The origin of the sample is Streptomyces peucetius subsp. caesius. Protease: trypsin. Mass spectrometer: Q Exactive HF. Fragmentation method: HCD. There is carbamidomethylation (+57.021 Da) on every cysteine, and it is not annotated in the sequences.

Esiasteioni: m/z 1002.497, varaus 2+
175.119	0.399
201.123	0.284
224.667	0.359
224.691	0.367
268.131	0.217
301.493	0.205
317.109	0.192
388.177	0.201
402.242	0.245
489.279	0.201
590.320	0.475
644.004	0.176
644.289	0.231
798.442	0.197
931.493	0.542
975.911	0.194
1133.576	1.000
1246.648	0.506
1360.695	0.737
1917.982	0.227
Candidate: DLSDNVNLMANNLTSQVR
Match confidence: good, 90%
Competing matches: none
Formula: C81H138N26O31S
Share of listed intensity explained: 69%
Bond coverage: 8 of 17
Protein: histidine kinase (OGH68_27195, A0ABY6IFS0)
Taxon: Streptomyces peucetius
Residues the ladder does not order: D1-V6, M9-A10, N11-L13, Q16-V17
Peaks accounted for: 1133.576 [y(10)], 1360.695 [y(12)], 931.493 [y(8)], 1246.648 [y(11)], 590.320 [y(5)], 175.119 [y(1)], 201.123 [a(2)], 402.242 [y(3)], 644.289 [b(6)], 489.279 [y(4)], 317.109 [int SDN]